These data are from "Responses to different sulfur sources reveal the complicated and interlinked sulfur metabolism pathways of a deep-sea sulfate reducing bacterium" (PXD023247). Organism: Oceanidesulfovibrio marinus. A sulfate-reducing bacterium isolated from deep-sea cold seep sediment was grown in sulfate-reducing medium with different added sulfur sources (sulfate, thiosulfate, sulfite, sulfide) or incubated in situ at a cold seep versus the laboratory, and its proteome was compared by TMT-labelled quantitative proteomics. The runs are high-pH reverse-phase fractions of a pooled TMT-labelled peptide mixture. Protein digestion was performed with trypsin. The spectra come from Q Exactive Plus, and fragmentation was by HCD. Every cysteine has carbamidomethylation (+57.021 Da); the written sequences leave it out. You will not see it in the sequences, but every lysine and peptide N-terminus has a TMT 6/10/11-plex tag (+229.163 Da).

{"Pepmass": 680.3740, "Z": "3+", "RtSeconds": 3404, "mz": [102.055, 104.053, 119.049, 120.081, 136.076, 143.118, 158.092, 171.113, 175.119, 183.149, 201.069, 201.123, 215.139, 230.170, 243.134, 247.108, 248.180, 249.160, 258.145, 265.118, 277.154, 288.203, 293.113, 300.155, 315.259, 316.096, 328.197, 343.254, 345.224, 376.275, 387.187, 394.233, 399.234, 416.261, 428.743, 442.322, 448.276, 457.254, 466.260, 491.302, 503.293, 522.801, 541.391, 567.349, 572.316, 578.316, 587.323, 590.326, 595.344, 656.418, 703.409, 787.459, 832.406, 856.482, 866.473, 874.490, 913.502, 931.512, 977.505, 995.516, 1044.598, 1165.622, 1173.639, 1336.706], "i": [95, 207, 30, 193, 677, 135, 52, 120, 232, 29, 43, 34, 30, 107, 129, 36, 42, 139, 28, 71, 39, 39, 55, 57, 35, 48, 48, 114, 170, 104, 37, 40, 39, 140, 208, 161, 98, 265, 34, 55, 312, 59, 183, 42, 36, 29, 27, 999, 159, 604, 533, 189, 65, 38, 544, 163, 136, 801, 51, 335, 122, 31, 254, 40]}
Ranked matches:
1) IVVDMSGLEYISSAGLR (99%)
Precursor error: +1.5 ppm
Matched intensity: 84%
From protein: Anti-sigma factor antagonist (DQK91_04905, A0A6P1ZNU3)
Stretches of unproven order: none
Fragment annotation:
ion	m/z
y1	175.119
y2	288.203
y3	345.224
y4	416.261
y5	503.293
y6	590.326
y7	703.409
y8	866.473
y9	995.516
y11	1165.622
b1	343.254
b2	442.322
b3	541.391
b4	656.418
b5	787.459
b6	874.490
b7	931.512
b8	1044.598
b9	1173.639
b10	1336.706
y1-NH3	158.092
y3-NH3	328.197
y4-NH3	399.234
y6-H2O	572.316
y9-H2O	977.505
b6-H2O	856.482
b7-H2O	913.502
a1	315.259
internal-GL-CO	143.118
internal-GL	171.113
internal-IS	201.123
internal-LE-CO	215.139
internal-LE	243.134
internal-YI-CO	249.160
internal-SGL	258.145
internal-EY-CO	265.118
internal-YI	277.154
internal-EY	293.113
internal-GLE	300.155
internal-SGLE	387.187
E immonium	102.055
M immonium	104.053
Y immonium	136.076
cleaved tag	230.170